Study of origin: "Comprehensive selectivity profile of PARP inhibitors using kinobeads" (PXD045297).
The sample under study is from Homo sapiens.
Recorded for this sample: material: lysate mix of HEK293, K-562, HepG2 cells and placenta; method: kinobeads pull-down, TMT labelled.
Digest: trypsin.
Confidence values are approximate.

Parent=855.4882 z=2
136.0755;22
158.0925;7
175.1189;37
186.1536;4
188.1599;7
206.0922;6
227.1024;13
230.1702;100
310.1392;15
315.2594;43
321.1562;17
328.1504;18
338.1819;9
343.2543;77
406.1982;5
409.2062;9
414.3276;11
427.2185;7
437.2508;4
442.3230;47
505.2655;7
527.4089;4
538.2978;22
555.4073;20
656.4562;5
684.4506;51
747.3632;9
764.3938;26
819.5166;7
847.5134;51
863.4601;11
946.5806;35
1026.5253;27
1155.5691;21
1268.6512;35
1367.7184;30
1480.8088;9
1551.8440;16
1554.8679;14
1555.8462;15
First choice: (+229.16)-LVLEYVPETVYR
Confidence in the match: confident
Close rivals: nothing close
PTMs: a TMT 6/10/11-plex tag on the N-terminus
Chemical formula: C78[13C]4H129N16[15N]O22
Monoisotopic mass: 1708.9603 Da
Matched intensity: 91%
Cleavages seen: 10 of 11
Protein match: Glycogen synthase kinase-3 alpha (GSK3A, P49840)
Taxon: Homo sapiens
Precursor neutral mass: 1708.962 Da
Termini: one end was not made by the enzyme
Residues whose order the peaks leave open: P7-E8
Peak assignments: cleaved tag 230.1702, b1 343.2543, b4 684.4506, b5 847.5134, b2 442.3230, a1 315.2594, y1 175.1189, y10 1268.6512, b6 946.5806, y11 1367.7184, y8 1026.5253, y6 764.3938, y4 538.2978, imm(Y) 136.0755, y9 1155.5691, b3 555.4073, int. PET 328.1504, y2-NH3 321.1562, int. PET-H2O 310.1392, int. PE 227.1024, a2 414.3276, y7 863.4601, y6-NH3 747.3632, y2 338.1819, a5 819.5166, y1-NH3 158.0925, int. VPET 427.2185, int. VLEY 505.2655, a4 656.4562, int. LEY 406.1982, a3 527.4089, y3 437.2508